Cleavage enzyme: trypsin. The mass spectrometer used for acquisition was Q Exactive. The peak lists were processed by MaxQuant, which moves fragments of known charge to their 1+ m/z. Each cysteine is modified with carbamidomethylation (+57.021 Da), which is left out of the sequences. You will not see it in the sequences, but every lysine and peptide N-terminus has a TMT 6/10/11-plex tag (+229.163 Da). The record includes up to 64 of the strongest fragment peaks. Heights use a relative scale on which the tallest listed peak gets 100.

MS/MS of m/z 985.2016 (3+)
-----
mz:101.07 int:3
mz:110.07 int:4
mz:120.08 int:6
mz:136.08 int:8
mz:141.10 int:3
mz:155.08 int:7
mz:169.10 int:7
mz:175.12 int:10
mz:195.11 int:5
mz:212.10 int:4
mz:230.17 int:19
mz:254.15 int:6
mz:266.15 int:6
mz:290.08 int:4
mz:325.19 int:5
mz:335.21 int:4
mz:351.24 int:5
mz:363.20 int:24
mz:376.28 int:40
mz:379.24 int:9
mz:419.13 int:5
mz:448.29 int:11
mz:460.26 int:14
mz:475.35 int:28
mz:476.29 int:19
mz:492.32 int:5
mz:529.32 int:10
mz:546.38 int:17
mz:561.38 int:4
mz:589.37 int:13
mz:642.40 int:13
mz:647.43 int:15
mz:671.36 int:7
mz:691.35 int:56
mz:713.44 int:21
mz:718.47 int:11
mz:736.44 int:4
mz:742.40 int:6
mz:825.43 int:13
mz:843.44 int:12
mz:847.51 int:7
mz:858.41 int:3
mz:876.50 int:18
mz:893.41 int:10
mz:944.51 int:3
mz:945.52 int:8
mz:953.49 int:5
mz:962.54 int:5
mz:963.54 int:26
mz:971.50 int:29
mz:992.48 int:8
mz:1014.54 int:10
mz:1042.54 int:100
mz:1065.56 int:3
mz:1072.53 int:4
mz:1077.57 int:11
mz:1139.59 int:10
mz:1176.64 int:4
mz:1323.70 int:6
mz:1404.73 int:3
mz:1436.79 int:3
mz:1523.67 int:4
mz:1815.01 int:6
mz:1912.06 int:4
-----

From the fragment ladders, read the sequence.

Precursor at m/z 985.2016 and 3+, hence neutral mass 2952.583 Da.

y series read C-terminus first; origin at water plus a proton (19.018):
y1 376.28: +357.26 = K(+229.16)
y2 475.35: +99.07 = V
y3 546.38: +71.03 = A
y4 647.43: +101.05 = T
y5 718.47: +71.04 = A
y6 847.51: +129.04 = E
y7 962.54: +115.03 = D
y8 1077.57: +115.03 = D
y9 1176.64: +99.07 = V
y10 1323.70: +147.06 = F
y11 1436.79: +113.09 = L/I
y? 1815.01: +378.22 = an open gap
y? 1912.06: +97.05 = P
From the last y ion to the intact peptide (MH+): 1041.53 = an open gap

b ladder, starting at 1.007 for a proton, read from the N-terminus:
b2 460.26: +459.25 = a gap, perhaps E + T, or M + V, after taking off the terminal +229.16
b4 671.36: +211.10 = a gap, perhaps N + P
b5 742.40: +71.04 = A
b6 843.44: +101.04 = T
b7 971.50: +128.06 = Q
b8 1042.54: +71.04 = A
b9 1139.59: +97.05 = P
b? 1404.73: +265.14 = an open gap

Across the two ladders, b 1404.73 to the complement of y 1436.79: 113.08 = L/I

Putting the steps together: (459.25 Da)(211.10 Da)ATQAP(265.14 Da)LLFVDDEATAVK. This is not a full sequence. Read L as L or I.

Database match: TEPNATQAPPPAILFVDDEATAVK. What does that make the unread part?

The gap of 459.25 is (+229.16)-TE, calculated 459.253.
The gap of 211.10 is PN, calculated 211.096.
The gap of 265.14 is PPA, calculated 265.143.
Total: 2952.585 Da calculated, 2952.583 Da from the precursor.

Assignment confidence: 0.99
Matched peaks:
ion	m/z
y1	376.28
y2	475.35
y3	546.38
y4	647.43
y5	718.47
y6	847.51
y7	962.54
y8	1077.57
y9	1176.64
y10	1323.70
y11	1436.79
y15	1815.01
y16	1912.06
b2	460.26
b4	671.36
b5	742.40
b6	843.44
b7	971.50
b8	1042.54
b9	1139.59
b12	1404.73
b6-H2O	825.43
b7-H2O	953.49
a3	529.32
a8	1014.54
int AP-CO	141.10
int AP	169.10
int PP	195.11
int PN	212.10
int APP	266.15
int APPP	363.20
int PPAI	379.24
int PPPAI	476.29
int PPAIL	492.32
int PPPAIL	589.37
Imm-Q	101.07
Imm-F	120.08
whole tag	230.17